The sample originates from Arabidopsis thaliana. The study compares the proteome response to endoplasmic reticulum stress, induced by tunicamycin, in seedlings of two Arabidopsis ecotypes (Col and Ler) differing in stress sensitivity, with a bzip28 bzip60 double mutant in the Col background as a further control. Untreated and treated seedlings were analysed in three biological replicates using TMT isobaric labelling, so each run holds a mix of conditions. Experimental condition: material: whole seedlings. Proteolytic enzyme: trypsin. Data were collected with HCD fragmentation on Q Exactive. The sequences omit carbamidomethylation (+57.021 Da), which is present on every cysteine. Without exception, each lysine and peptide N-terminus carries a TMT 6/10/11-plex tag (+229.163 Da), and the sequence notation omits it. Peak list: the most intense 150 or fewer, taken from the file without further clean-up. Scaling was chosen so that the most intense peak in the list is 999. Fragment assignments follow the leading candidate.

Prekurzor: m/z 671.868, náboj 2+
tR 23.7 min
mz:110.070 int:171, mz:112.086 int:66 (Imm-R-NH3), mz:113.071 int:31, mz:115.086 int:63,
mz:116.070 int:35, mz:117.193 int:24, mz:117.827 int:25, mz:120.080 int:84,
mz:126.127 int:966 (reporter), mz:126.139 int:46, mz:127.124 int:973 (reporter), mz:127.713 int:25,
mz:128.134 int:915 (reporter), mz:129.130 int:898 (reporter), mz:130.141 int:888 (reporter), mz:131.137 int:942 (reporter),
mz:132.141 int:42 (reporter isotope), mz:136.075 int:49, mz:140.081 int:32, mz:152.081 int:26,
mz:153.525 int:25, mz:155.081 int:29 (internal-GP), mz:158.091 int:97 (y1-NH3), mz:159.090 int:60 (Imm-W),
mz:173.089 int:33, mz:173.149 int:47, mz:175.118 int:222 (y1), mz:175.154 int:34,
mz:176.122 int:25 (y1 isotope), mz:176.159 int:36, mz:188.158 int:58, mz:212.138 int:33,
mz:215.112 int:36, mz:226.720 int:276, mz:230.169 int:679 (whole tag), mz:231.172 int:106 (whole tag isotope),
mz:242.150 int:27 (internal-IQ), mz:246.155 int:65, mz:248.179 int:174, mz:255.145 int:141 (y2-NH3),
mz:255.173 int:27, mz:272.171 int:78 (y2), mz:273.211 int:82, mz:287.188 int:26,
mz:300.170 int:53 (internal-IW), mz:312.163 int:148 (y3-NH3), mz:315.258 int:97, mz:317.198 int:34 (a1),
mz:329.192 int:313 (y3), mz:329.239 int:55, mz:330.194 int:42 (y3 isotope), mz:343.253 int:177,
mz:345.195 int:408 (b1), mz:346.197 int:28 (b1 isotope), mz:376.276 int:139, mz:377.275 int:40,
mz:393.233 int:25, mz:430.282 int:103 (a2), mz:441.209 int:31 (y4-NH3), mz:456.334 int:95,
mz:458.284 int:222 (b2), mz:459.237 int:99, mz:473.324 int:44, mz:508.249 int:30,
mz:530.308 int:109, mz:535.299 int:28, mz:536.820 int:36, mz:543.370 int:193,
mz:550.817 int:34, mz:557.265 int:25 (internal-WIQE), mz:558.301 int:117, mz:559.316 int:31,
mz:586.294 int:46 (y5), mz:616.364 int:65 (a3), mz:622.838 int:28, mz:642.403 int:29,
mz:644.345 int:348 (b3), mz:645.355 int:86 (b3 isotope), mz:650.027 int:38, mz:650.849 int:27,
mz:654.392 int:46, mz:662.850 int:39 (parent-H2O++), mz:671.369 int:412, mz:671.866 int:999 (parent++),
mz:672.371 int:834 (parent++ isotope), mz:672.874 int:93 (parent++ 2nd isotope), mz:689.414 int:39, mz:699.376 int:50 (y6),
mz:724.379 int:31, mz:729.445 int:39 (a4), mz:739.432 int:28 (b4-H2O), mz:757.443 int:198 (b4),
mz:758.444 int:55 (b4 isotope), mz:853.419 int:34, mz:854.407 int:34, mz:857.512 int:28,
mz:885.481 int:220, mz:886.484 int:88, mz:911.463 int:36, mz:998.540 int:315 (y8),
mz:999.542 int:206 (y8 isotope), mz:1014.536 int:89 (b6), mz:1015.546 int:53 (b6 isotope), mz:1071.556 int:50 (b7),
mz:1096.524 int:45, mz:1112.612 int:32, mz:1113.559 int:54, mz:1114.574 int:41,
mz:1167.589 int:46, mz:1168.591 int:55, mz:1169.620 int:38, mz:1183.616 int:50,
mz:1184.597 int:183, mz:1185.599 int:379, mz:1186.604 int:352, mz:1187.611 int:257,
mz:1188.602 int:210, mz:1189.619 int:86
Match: DIWIQEGPR
Chance of being right: 0.99
Modifications: only the fixed ones; Elemental formula: C58[13C]4H96N15[15N]O17; Calculated monoisotopic mass: 1341.7244 Da; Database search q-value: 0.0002; Neutral mass: 1341.721 Da